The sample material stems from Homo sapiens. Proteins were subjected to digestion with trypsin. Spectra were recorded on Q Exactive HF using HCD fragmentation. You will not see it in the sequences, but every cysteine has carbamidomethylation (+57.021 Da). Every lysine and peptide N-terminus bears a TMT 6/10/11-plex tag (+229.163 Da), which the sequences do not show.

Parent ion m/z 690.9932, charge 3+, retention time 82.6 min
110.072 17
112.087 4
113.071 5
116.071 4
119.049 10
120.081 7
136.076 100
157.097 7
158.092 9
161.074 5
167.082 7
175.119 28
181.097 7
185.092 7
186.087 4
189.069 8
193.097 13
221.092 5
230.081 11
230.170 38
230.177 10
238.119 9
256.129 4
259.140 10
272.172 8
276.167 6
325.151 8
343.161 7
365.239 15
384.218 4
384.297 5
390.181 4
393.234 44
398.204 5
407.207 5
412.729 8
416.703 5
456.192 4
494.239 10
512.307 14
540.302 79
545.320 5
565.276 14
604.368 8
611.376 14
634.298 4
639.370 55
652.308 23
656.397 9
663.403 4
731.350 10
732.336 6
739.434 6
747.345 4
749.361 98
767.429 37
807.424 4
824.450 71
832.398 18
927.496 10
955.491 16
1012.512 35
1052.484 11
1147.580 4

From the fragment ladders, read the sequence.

Precursor m/z 690.9932 at 3+ works out to 2069.958 Da neutral mass.

y ladder from the C-terminus, baseline water + proton = 19.018:
y1 175.119: +156.101 = R
y2 276.167: +101.048 = T
y3 407.207: +131.040 = M
y4 494.239: +87.032 = S
y5 565.276: +71.037 = A
y6 652.308: +87.032 = S
y7 749.361: +97.053 = P
Difference between MH+ and the last y ion: 1321.60 = unidentified residues

The b series goes from the N-terminus, and its starting value is a proton (1.007):
b1 393.234: +392.227 = Y with the terminal +229.16
b2 540.302: +147.068 = F
b3 639.370: +99.068 = V
b4 767.429: +128.059 = Q
b5 824.450: +57.021 = G
b6 955.491: +131.041 = M
b7 1012.512: +57.021 = G

b 1012.512 plus y 749.361 differs from the neutral mass plus two protons by 310.10 = a gap that may be M(+15.99) + Y (this step gives no order)

From these steps alone: YFVQGMG<gap 310.10>PSASMTR.

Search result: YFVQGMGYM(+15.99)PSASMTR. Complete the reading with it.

The gap of 310.10 is YM(+15.99), calculated 310.099.
Whole peptide: calculated 2069.958 Da, measured 2069.958.

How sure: confident
Fragment assignments: 112.087 = imm. R-17, 120.081 = imm. F, 136.076 = imm. Y, 157.097 = internal-PS-28, 158.092 = y1-17, 161.074 = internal-GM-28, 167.082 = internal-PS-18, 175.119 = y1, 185.092 = internal-PS, 186.087 = internal-QG, 189.069 = internal-GM, 193.097 = internal-GY-28, 221.092 = internal-GY, 230.170 = intact tag, 238.119 = internal-PSA-18, 256.129 = internal-PSA, 259.140 = y2-17, 276.167 = y2, 343.161 = internal-PSAS, 365.239 = a1, 390.181 = y3-17, 393.234 = b1, 407.207 = y3, 494.239 = y4, 512.307 = a2, 540.302 = b2, 565.276 = y5, 611.376 = a3, 634.298 = y6-18, 639.370 = b3, 652.308 = y6, 731.350 = y7-18, 732.336 = y7-17, 739.434 = a4, 749.361 = y7, 767.429 = b4, 807.424 = b5-17, 824.450 = b5, 832.398 = y8-64, 927.496 = a6, 955.491 = b6, 1012.512 = b7, 1052.484 = y10-64